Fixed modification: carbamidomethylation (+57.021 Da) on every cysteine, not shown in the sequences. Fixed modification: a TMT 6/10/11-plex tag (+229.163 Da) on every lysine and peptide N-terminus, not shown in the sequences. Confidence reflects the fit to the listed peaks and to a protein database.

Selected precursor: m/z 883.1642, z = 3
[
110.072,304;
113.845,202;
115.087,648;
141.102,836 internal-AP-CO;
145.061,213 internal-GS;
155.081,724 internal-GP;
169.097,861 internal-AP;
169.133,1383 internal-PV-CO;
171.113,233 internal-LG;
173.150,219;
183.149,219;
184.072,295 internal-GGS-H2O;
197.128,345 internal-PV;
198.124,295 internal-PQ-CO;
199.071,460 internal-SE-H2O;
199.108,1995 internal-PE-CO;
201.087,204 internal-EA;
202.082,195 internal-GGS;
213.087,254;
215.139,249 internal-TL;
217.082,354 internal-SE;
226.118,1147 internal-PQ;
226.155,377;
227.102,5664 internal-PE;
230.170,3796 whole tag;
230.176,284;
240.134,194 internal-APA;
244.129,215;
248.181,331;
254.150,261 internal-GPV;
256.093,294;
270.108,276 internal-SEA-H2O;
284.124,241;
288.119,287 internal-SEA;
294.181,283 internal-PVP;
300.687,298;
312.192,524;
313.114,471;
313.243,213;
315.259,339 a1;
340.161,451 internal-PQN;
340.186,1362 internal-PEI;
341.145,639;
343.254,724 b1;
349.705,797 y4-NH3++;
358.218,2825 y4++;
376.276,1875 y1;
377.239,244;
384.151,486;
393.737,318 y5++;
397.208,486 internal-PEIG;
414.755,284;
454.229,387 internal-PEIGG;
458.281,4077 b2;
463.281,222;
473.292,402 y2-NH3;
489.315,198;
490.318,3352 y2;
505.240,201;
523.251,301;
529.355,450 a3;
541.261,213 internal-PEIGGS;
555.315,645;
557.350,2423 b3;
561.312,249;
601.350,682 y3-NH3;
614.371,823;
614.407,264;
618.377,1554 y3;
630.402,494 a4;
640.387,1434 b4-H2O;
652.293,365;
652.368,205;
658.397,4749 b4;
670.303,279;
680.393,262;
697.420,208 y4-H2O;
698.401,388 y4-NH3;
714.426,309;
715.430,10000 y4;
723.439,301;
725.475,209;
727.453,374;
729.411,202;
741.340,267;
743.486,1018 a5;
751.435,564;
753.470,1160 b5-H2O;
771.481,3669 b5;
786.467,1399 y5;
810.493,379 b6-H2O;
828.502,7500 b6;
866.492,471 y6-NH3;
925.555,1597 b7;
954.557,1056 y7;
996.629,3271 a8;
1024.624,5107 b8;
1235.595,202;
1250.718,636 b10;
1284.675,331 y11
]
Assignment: LDVTLGPVPEIGGSEAPAPQNK [99%]
Modifications: only the fixed ones; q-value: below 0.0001; From protein: Probable rRNA-processing protein EBP2 (EBNA1BP2, Q99848); Protein's organism: Homo sapiens; Measured neutral mass: 2646.471 Da; Stretches of unproven order: P9-E10, G12-E15, A16-P17

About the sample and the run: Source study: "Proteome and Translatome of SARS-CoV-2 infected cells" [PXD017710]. The biological material was derived from Homo sapiens. Sample conditions: run type: fraction series; material: cells; fraction: 4. The enzyme used for digestion was trypsin. How were the spectra acquired? On Q Exactive HF, using HCD.